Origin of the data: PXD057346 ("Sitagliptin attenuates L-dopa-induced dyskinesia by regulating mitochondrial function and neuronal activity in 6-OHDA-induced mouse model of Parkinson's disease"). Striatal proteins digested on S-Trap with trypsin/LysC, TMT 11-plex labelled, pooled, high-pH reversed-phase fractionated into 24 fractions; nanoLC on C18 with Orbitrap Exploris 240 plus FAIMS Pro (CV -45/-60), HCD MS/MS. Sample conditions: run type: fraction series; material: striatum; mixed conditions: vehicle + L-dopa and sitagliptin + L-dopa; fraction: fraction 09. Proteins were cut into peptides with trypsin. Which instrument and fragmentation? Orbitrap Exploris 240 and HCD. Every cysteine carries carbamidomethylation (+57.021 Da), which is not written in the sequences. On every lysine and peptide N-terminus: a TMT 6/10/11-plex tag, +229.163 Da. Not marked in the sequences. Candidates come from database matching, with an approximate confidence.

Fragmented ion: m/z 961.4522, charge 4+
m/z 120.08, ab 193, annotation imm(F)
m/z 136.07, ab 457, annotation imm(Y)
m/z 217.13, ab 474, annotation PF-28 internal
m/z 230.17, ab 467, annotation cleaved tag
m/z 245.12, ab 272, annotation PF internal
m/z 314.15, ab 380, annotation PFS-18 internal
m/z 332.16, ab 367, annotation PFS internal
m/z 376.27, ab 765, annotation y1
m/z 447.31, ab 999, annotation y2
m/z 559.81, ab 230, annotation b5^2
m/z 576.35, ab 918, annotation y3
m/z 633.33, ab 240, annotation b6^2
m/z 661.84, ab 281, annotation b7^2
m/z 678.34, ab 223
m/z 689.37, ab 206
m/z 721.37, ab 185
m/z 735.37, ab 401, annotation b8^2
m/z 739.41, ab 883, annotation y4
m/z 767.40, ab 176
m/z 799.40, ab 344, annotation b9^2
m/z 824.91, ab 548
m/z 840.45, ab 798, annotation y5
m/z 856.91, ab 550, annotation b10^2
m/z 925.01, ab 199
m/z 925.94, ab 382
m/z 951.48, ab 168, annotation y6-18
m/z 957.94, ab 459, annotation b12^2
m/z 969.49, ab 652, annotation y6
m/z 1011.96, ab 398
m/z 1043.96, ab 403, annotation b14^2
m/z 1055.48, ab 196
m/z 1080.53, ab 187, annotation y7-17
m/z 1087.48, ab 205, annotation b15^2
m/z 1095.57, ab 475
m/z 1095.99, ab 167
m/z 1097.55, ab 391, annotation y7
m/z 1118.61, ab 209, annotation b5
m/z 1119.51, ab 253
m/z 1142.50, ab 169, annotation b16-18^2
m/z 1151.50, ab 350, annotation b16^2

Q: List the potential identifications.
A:
1. CKLEEM(+15.99)GFQDSDGDSQPFSLQETYEAK 99%

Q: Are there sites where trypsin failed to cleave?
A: Yes, 1: after K2.

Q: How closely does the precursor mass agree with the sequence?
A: The deviation from the calculated m/z of 961.4641 is -12.3 ppm.

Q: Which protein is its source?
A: Septin-8 (Septin8, Q8CHH9), residues 303 to 329.

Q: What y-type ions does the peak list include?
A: y1, y2, y3, y4, y5, y6 and y7.